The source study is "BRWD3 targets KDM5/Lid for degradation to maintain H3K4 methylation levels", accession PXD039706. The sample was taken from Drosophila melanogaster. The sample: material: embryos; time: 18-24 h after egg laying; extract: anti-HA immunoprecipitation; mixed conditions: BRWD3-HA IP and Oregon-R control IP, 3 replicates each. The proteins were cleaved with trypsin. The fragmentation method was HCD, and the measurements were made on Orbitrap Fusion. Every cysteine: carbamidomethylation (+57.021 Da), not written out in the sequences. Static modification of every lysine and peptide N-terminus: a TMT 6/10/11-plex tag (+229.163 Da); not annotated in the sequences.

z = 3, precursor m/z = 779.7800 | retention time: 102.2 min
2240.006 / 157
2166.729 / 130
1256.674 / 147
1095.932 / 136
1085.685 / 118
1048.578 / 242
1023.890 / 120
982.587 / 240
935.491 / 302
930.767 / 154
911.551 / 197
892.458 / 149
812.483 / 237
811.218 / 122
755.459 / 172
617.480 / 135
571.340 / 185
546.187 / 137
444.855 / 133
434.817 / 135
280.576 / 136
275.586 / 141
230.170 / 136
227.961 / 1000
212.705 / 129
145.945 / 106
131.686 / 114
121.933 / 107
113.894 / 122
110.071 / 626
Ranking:
1. VQNIAGVAVAHINGFISELR 90%
Mods: only the fixed ones; Formula: C102[13C]4H174N29[15N]O29; Matched intensity: 42%; Neutral mass: 2336.318 Da; Order not fixed by the main ion series: V1-N3, I4-A5, A10-H11, N13-R20
Ion assignments:
110.071 → imm H
230.170 → cleaved tag
571.340 → b3
755.459 → b5
812.483 → b6
911.551 → b7
935.491 → y8
982.587 → b8
1048.578 → y9
1256.674 → y11